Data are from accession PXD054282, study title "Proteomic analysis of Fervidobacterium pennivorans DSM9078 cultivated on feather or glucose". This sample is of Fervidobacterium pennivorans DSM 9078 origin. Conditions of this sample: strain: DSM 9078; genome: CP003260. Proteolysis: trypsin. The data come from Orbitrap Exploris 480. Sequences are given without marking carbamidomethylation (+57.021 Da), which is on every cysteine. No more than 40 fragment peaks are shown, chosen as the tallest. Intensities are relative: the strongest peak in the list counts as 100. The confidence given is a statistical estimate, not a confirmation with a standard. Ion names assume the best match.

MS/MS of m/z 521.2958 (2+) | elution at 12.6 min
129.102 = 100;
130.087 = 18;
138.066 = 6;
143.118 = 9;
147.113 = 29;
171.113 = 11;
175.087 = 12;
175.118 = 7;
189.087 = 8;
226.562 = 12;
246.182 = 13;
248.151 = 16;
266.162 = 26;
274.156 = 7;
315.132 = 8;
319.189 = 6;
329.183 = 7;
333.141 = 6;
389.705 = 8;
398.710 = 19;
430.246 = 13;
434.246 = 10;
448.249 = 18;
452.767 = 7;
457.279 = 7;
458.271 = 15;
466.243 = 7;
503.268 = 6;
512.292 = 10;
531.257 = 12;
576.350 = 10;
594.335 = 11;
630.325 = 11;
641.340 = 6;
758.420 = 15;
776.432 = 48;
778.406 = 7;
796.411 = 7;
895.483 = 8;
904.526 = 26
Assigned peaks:
m/z 147.113: y1 +K
m/z 246.182: y2 +V
m/z 576.350: y4 +KW(ox)
m/z 776.432: y6 +AE
m/z 904.526: y7 +K
m/z 452.767: y7(2+)
m/z 266.162: b2 +HK
m/z 466.243: b4 +AE
m/z 594.335: b5 +K
m/z 796.411: b6 +W(ox)
m/z 398.710: b6(2+)
m/z 895.483: b7 +V
m/z 129.102: y1-H2O
m/z 130.087: y1-NH3
m/z 430.246: y3-H2O
m/z 758.420: y6-H2O
m/z 248.151: b2-H2O
m/z 319.189: b3-H2O
m/z 778.406: b6-H2O
m/z 389.705: b6-H2O(2+)
m/z 512.292: prec-H2O(2+)
m/z 329.183: internal KAE
m/z 457.279: internal KAEK
m/z 531.257: internal AEKW(ox)
Candidates:
  HKAEKW(ox)VK 0.90
Elemental formula: C48H76N14O12; Calculated mass: 1040.5767 Da; Share of listed intensity explained: 74%; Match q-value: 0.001; Species: Fervidobacterium pennivorans; Stretches of unproven order: A3-E4